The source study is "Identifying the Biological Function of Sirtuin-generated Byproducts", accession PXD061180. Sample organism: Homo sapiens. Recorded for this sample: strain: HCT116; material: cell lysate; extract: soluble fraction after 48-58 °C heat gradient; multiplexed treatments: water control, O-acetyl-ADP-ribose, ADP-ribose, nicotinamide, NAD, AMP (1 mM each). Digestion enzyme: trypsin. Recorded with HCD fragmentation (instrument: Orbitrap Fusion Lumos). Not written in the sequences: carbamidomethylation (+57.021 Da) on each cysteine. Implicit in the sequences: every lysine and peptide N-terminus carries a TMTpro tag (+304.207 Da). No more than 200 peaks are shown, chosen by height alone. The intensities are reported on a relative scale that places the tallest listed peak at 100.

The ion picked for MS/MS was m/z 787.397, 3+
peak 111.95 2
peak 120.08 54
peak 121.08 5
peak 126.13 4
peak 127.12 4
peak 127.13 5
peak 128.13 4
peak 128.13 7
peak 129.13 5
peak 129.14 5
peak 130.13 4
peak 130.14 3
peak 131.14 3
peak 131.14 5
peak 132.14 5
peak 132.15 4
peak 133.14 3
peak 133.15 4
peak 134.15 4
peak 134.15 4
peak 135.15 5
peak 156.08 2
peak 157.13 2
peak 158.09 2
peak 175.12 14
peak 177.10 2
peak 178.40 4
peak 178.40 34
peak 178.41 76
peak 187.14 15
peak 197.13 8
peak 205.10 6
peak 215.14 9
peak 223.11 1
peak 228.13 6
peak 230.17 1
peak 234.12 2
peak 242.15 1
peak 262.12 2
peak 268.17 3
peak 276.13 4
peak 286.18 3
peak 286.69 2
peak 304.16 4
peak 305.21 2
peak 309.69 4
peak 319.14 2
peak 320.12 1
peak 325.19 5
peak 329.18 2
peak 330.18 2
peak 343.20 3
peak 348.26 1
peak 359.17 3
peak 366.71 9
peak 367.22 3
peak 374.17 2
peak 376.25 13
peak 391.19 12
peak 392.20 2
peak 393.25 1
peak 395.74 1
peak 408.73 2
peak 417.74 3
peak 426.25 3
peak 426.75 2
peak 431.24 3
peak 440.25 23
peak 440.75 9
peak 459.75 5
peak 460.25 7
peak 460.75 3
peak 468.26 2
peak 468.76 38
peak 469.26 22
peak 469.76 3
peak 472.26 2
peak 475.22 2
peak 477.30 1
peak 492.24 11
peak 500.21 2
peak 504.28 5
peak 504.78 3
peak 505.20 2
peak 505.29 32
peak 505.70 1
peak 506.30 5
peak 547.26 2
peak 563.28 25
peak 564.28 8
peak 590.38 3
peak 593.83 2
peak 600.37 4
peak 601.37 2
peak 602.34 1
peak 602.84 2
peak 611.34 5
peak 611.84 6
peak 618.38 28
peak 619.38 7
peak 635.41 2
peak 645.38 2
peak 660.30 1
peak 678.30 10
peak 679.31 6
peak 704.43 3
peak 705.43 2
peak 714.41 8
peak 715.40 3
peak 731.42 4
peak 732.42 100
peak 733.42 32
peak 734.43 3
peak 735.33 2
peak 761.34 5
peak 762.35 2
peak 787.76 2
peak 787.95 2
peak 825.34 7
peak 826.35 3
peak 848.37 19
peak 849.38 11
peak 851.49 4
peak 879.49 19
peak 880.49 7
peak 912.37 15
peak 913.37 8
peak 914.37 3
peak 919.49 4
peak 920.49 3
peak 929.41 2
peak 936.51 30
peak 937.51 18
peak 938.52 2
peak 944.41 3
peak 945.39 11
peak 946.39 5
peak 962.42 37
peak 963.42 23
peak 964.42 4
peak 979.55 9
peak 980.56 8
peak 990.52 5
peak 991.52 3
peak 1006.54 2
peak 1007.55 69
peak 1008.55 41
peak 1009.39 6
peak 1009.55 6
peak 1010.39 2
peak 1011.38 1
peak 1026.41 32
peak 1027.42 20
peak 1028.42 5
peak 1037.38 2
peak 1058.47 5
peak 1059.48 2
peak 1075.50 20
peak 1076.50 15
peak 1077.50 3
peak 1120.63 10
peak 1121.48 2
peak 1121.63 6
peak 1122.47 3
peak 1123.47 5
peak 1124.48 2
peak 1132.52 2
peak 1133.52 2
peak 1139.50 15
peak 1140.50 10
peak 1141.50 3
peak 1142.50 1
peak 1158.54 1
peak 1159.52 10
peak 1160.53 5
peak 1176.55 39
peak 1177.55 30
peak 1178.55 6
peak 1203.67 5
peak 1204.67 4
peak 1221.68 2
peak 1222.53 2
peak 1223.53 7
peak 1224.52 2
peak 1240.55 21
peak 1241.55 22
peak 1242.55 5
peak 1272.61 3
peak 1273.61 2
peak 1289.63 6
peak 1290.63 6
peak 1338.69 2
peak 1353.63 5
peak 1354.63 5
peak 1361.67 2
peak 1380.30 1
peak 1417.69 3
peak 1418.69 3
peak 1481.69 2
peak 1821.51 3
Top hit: AELNFGAITLNSM(+15.99)DATSER - high
Modified residues: oxidation on M13; Chemical formula: C93[13C]7H163N25[15N]2O36S; Calculated monoisotopic mass: 2359.1650 Da; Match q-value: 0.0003; From protein: Argininosuccinate lyase (ASL, P04424); Location: 218-236; Species: Homo sapiens; Measured neutral mass: 2359.169 Da
Marked peaks: b4 (732.42); b7 (1007.55); F immonium (120.08); b7 M+1 (1008.55); y11-CH4SO (1176.55); y9-CH4SO (962.42); b2 (505.29); b4 M+1 (733.42); y9 (1026.41); y11-CH4SO M+1 (1177.55); b6 (936.51); b3 (618.38); y5 (563.28); y9-CH4SO M+1 (963.42); y11 M+1 (1241.55); y11 (1240.55); y9 M+1 (1027.42); y10-CH4SO (1075.50); y8-CH4SO (848.37); b5 (879.49); b6 M+1 (937.51); y8 (912.37); y10 (1139.50); internal-IT-CO (187.14); y10-CH4SO M+1 (1076.50); y1 (175.12); b1 (376.25); y3 (391.19); y4 (492.24); y8-CH4SO M+1 (849.38); b8 (1120.63); y6 (678.30); y10 M+1 (1140.50); a7 (979.55); internal-IT (215.14); internal-IT-H2O (197.13); b4-H2O (714.41); y8 M+1 (913.37); y5 M+1 (564.28); a7 M+1 (980.56); b5 M+1 (880.49); reporter (128.13); y11-NH3 (1223.53); y7 (825.34); b3 M+1 (619.38); internal-LN (228.13); b7 M+2 (1009.55); y12-CH4SO (1289.63); internal-FG (205.10); b8 M+1 (1121.63); y9-NH3 (1009.39); y11-CH4SO M+2 (1178.55); y12-CH4SO M+1 (1290.63); y6 M+1 (679.31); reporter (127.13); reporter (129.14); y12 M+1 (1354.63); b9-H2O (1203.67); reporter (129.13); y12 (1353.63); reporter (131.14); b2 M+1 (506.30); y7-CH4SO (761.34); b7-NH3 (990.52); F immonium M+1 (121.08); reporter (132.14); y11 M+2 (1242.55); reporter (135.15); y9 M+2 (1028.42); reporter (128.13); y2 (304.16); reporter (126.13); b9-H2O M+1 (1204.67); reporter (134.15); reporter (133.15); reporter (127.12); reporter (134.15); reporter (132.15); reporter (130.13); b6-NH3 (919.49); internal-FGA (276.13); y9-CH4SO M+2 (964.42); a5 (851.49); b3-H2O (600.37); y10 M+2 (1141.50); reporter (133.14); internal-AIT-H2O (268.17); a3 (590.38); y10-NH3 (1122.47); b7-NH3 M+1 (991.52); internal-AIT (286.18); reporter (130.14); internal-GAIT (343.20); a4 (704.43); y14-CH4SO M+1 (1418.69); y8 M+2 (914.37); b4 M+2 (734.43); y14-CH4SO (1417.69); y10-CH4SO M+2 (1077.50); reporter (131.14); b6-NH3 M+1 (920.49); y7 M+1 (826.35); internal-NFG (319.14); y7-CH4SO M+1 (762.35); y9-NH3 M+1 (1010.39); y4-NH3 (475.22); y11-NH3 M+1 (1224.52); b6 M+2 (938.52); internal-NF (262.12); y1-NH3 (158.09); y11-H2O (1222.53); b9 (1221.68); internal-TLN (329.18); b3-H2O M+1 (601.37); internal-NF-CO (234.12); tag ion (305.21); internal-FG-CO (177.10); a4 M+1 (705.43); y3 M+1 (392.20); y10-H2O (1121.48); y9-NH3^2 (505.20); y3-NH3 (374.17); y14 (1481.69); a2 (477.30); internal-GAI (242.15); y9-NH3^2 M+1 (505.70); y6-H2O (660.30); a1 (348.26); y10 M+3 (1142.50)